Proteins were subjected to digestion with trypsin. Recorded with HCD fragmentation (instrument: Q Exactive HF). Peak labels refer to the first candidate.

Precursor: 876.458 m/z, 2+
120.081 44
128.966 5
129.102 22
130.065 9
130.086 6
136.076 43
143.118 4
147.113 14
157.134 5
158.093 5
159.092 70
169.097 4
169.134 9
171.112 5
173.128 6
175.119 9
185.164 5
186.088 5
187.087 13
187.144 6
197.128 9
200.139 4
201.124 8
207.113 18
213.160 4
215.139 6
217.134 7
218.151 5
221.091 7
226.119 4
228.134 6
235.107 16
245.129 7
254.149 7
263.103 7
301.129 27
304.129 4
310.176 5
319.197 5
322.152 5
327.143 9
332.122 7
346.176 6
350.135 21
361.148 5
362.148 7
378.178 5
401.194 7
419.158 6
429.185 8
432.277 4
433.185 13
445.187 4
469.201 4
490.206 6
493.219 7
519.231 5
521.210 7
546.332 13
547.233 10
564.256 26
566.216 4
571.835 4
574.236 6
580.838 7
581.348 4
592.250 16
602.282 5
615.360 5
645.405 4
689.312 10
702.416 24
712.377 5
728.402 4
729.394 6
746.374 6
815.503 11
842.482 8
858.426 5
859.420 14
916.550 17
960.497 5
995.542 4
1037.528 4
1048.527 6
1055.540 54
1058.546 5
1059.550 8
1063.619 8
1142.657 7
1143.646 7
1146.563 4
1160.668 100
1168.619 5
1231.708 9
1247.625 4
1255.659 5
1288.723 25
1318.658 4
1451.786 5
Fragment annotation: {"imm. F": 120.081, "y1-H2O": 129.102, "y1-NH3": 130.086, "imm. Y": 136.076, "int LG-CO": 143.118, "y1": 147.113, "imm. W": 159.092, "int AP": 169.097, "int LG": 171.112, "int TL-CO": 187.144, "int TL-H2O": 197.128, "y2-H2O": 200.139, "y2-NH3": 201.124, "int TL": 215.139, "int PF-CO": 217.134, "y2": 218.151, "int YG": 221.091, "int GAP": 226.119, "int NL": 228.134, "int PF": 245.129, "b3": 301.129, "y3": 319.197, "int PFT": 346.176, "y4": 432.277, "a5": 493.219, "b5": 521.210, "y5": 546.332, "a6": 564.256, "y11-H2O^2": 571.835, "b6-H2O": 574.236, "y11^2": 580.838, "b6": 592.250, "y6": 645.405, "b7": 689.312, "y7": 702.416, "y8": 815.503, "y9": 916.550, "y10": 1063.619, "y11-H2O": 1142.657, "y11-NH3": 1143.646, "y11": 1160.668, "y12": 1231.708, "y13": 1288.723, "y14": 1451.786}
Hits:
1. GGWYGAPFTLGVNLTAK (almost certain, 99%)
PTMs: none
Bond coverage: 14 of 16
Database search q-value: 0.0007
Precursor neutral mass: 1750.901 Da